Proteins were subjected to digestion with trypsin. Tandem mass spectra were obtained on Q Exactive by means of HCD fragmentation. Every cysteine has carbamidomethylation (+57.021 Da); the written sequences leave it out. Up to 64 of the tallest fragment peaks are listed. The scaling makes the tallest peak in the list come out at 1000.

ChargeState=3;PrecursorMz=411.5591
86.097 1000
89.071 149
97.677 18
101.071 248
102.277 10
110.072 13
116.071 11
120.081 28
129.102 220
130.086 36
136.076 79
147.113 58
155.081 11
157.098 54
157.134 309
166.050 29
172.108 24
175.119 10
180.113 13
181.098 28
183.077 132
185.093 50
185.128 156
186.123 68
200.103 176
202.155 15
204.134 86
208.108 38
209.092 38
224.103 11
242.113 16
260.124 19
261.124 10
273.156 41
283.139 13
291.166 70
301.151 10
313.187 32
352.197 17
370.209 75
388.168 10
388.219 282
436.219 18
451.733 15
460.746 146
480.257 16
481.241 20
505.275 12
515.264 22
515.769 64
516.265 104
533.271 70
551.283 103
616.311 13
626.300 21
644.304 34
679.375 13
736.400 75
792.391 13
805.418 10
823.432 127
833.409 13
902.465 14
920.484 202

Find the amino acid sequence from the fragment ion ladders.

The precursor at m/z 411.5591 with charge 3+ has a neutral mass of 1231.655 Da.

Reading from the C-terminal end, the y series starts at water plus a proton (19.018):
y1 147.113: +128.095 = K
y2 204.134: +57.021 = G
y3 291.166: +87.032 = S
y4 388.219: +97.053 = P
y5 551.283: +163.064 = Y
y6 679.375: +128.092 = K
y7 736.400: +57.025 = G
y8 823.432: +87.032 = S
y9 920.484: +97.052 = P
From the last y ion up to MH+: 312.18 = a gap (residues unknown)

Reading from the N-terminal end, the b series starts at a proton (1.007):
b2 185.128: +184.121 = a gap consistent with A + L/I
b3 313.187: +128.059 = Q

Together the steps give [gap 184.121]QPSGKYPSGK, with each open stretch written as its mass.

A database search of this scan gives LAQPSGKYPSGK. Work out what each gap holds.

Gap 184.121 -> LA (184.121)
The whole peptide comes to 1231.656 Da, against 1231.655 measured.

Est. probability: 0.99
Matched peaks:
m/z 86.097: immonium L/I
m/z 101.071: immonium Q
m/z 129.102: y1-H2O
m/z 130.086: y1-NH3
m/z 136.076: immonium Y
m/z 147.113: y1
m/z 157.098: internal PS-CO
m/z 157.134: a2
m/z 172.108: internal AQ-CO
m/z 185.093: internal PS
m/z 185.128: b2
m/z 186.123: y2-H2O
m/z 200.103: internal AQ
m/z 204.134: y2
m/z 224.103: internal PSG-H2O
m/z 242.113: internal PSG
m/z 261.124: internal YP
m/z 273.156: y3-H2O
m/z 291.166: y3
m/z 313.187: b3
m/z 370.209: y4-H2O
m/z 388.219: y4
m/z 436.219: internal SGKY
m/z 460.746: y9 2+
m/z 515.769: y10-H2O 2+
m/z 516.265: y10-NH3 2+
m/z 533.271: y5-H2O
m/z 551.283: y5
m/z 679.375: y6
m/z 736.400: y7
m/z 805.418: y8-H2O
m/z 823.432: y8
m/z 902.465: y9-H2O
m/z 920.484: y9